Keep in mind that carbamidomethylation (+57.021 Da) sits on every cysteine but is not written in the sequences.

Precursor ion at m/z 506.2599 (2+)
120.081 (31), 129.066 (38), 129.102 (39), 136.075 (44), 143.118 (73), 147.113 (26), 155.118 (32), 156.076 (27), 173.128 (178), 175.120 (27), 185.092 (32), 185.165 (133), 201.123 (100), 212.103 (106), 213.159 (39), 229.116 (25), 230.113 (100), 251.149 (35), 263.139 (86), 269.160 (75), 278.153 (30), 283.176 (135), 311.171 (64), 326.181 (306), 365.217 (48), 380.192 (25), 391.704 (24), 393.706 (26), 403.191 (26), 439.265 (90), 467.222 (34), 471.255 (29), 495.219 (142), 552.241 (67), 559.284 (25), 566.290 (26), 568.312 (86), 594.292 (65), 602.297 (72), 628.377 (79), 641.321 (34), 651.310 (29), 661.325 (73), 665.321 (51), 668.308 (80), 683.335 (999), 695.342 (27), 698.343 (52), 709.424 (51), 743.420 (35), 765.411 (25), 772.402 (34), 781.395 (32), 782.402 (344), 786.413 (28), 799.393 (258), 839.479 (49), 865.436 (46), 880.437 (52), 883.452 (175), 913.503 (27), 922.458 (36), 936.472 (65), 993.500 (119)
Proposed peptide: GATVDEIHGL
Chance of being right: 0.95
Chemical formula: C43H70N12O16
Precursor mass error: +1.9 ppm
Explained intensity: 56%
Bond coverage: 6 of 9
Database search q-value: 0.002
Source protein: Anthranilate phosphoribosyltransferase (trpD, A0A0V8RT99)
Position in protein: 52-61
Precursor neutral mass: 1010.505 Da
Specificity: one end was not made by the enzyme
Order not shown by the fragments: G1-A2, H8-L10
Marked peaks:
326.18 → y3
439.27 → y4
568.31 → y5
683.34 → y6
782.40 → y7
391.70 → y7++
883.45 → y8
129.07 → b2
230.11 → b3
665.32 → y6-H2O
865.44 → y8-H2O
936.47 → y9-H2O
212.10 → b3-H2O
311.17 → b4-H2O
403.19 → b8-H2O++
173.13 → internal TV-CO
201.12 → internal TV
251.15 → internal IH
380.19 → internal EIH
495.22 → internal DEIH

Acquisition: Sample from Schaalia odontolytica. Conditions of this sample: material: cell wall; medium: brain heart infusion (BHI) broth; time: 24 h growth; extract: mutanolysin-released cell wall proteins. Proteolysis was carried out with trypsin. The instrument in this experiment was Orbitrap Fusion.